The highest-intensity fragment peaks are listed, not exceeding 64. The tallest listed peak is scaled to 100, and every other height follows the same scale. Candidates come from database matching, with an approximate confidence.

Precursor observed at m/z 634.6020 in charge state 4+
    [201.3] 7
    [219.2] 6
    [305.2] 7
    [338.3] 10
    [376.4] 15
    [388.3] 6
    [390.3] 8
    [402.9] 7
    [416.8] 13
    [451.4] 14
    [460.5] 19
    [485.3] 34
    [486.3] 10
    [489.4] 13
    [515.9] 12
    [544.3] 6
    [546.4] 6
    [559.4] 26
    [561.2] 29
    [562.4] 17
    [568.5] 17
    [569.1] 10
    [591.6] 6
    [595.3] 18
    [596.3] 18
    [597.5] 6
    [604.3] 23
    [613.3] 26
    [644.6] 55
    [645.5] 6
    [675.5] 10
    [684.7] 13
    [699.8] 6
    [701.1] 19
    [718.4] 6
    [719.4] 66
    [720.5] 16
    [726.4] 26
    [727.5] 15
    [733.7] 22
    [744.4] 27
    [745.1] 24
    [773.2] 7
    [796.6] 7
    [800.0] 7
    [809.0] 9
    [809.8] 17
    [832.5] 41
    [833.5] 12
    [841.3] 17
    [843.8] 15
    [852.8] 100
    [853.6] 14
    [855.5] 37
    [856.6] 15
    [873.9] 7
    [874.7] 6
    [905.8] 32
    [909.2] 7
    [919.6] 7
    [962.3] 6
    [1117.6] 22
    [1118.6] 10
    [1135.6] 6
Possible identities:
#1 (+304.21)-ALDDISESIK(+304.21)ELQFYR	0.99
Modifications: an iTRAQ 8-plex tag on the N-terminus and an iTRAQ 8-plex tag on K10; Chemical formula: C100[13C]14H183N27[15N]2O35; Calculated monoisotopic mass: 2534.3842 Da; Mass error: -2.1 ppm
Annotation: 338.3 [y2 +YR]; 485.3 [y3 +F]; 613.3 [y4 +Q]; 726.4 [y5 +L]; 855.5 [y6 +E]; 644.6 [y7++ +K(+304.21)]; 701.1 [y8++ +I]; 744.4 [y9++ +S]; 809.0 [y10++ +E]; 852.8 [y11++ +S]; 909.2 [y12++ +I]; 489.4 [b2 +(+304.21)-AL]; 604.3 [b3 +D]; 719.4 [b4 +D]; 832.5 [b5 +I]; 919.6 [b6 +S]; 460.5 [b6++]; 1135.6 [b8 +ES]; 568.5 [b8++]; 841.3 [b10++ +IK(+304.21)]; 905.8 [b11++ +E]; 962.3 [b12++ +L]; 595.3 [y4-H2O]; 596.3 [y4-NH3]; 800.0 [y10-H2O++]; 1117.6 [b8-H2O]; 559.4 [b8-H2O++]; 486.3 [y3 isotope]; 597.5 [y4-NH3 isotope]; 720.5 [b4 isotope]; 727.5 [y5 isotope]; 833.5 [b5 isotope]; 856.6 [y6 isotope]; 1118.6 [b8-H2O isotope]

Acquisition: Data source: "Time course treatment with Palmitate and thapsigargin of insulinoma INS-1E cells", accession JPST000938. Source organism: Rattus rattus. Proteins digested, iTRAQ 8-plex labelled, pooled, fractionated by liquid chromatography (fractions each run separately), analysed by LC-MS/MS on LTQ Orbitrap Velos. The sample: material: INS-1E insulinoma cells; strain: INS-1E. Enzyme: trypsin. Setup: LTQ Orbitrap Velos, CID. Expect fragment mass errors of up to 0.5 m/z.